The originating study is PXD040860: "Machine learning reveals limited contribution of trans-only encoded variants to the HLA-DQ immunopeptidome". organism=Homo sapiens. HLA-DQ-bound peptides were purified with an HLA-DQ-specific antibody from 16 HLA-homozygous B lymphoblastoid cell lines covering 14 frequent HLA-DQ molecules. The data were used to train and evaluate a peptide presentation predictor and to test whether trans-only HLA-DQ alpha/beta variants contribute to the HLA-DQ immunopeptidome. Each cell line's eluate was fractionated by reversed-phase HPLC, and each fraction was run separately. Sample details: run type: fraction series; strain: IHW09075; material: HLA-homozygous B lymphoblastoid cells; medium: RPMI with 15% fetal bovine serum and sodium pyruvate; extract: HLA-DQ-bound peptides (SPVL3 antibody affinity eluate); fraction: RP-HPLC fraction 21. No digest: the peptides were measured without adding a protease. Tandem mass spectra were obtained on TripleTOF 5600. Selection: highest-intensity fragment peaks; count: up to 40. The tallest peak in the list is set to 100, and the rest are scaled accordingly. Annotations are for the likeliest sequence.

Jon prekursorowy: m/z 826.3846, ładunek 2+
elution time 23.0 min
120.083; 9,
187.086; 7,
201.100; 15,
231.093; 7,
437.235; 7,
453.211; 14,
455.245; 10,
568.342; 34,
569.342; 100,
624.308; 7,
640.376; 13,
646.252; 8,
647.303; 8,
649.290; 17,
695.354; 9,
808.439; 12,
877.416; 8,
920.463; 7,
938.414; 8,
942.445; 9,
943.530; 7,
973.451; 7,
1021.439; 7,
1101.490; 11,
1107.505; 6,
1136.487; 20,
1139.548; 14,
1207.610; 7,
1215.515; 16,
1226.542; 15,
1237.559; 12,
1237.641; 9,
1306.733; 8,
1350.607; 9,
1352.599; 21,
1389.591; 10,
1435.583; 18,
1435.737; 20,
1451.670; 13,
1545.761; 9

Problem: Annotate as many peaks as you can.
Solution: 437.24 y4; 973.45 y8; 1136.49 y9 +Y; 1237.56 y10 +T; 1352.60 y11 +D; 1451.67 y12 +V; 938.41 b8; 1101.49 b9 +Y; 1215.52 b10 +N; 1435.58 b12 +YG

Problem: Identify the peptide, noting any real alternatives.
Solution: AEVDTYCRYNYGVV
Assignment confidence: probable, 90%
Lower-ranked matches: -